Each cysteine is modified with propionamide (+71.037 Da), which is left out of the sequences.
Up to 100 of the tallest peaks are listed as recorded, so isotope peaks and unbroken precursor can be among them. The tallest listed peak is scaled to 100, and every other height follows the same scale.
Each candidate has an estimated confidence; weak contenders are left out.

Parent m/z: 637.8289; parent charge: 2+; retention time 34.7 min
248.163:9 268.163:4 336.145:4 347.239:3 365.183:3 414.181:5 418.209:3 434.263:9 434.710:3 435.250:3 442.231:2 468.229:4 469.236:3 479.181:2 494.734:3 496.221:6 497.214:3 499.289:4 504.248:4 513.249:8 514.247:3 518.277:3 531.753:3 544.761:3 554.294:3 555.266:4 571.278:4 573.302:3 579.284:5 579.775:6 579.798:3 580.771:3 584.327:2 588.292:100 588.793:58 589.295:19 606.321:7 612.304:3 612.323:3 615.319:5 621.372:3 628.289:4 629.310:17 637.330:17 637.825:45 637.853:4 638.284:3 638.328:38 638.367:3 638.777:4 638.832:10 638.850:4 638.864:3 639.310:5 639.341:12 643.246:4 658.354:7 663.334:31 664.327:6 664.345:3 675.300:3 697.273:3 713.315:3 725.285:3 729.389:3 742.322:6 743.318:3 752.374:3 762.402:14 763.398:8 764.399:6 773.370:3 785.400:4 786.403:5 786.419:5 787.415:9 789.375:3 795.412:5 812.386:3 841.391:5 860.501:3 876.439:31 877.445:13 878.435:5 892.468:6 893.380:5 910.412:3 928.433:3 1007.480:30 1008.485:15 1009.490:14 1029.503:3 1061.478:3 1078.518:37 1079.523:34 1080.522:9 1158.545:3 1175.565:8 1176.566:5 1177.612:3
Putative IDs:
- VPAMNVNDSVTK, probability 0.99
PTMs: none | Monoisotopic mass: 1273.6336 Da | Mass error: +7.5 ppm | Explained intensity: 71% | Bond coverage: 9 of 11 | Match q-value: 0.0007 | Specificity: one end was not made by the enzyme | Order not shown by the fragments: N7-D8, T11-K12
Fragment assignments: 248.163: y2; 268.163: b3; 414.181: int(PAMN); 434.263: y4; 496.221: b5-NH3; 504.248: y9 2+; 513.249: b5; 579.284: y11-H2O 2+; 579.775: y11-NH3 2+; 584.327: a6; 588.292: y11 2+; 588.793: y11 2+ 13C; 589.295: y11 2+ 13C2; 612.323: b6; 629.310: p-NH3 2+; 637.825: p 2+; 638.328: p 2+ 13C; 638.832: p 2+ 13C2; 663.334: y6; 762.402: y7; 763.398: y7 13C; 764.399: y7 13C2; 841.391: b8; 876.439: y8; 877.445: y8 13C; 910.412: b9-H2O; 928.433: b9; 1007.480: y9; 1008.485: y9 13C; 1009.490: y9 13C2; 1061.478: y10-NH3; 1078.518: y10; 1079.523: y10 13C; 1080.522: y10 13C2; 1158.545: y11-NH3; 1175.565: y11; 1176.566: y11 13C

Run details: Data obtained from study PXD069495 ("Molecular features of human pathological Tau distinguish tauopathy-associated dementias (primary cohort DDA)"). The biological source of the sample is Homo sapiens. Recorded for this sample: material: cerebral cortex; clinical group: Alzheimer disease; extract: sarkosyl-insoluble fraction. The proteins underwent trypsin digestion. Recorded on timsTOF Pro.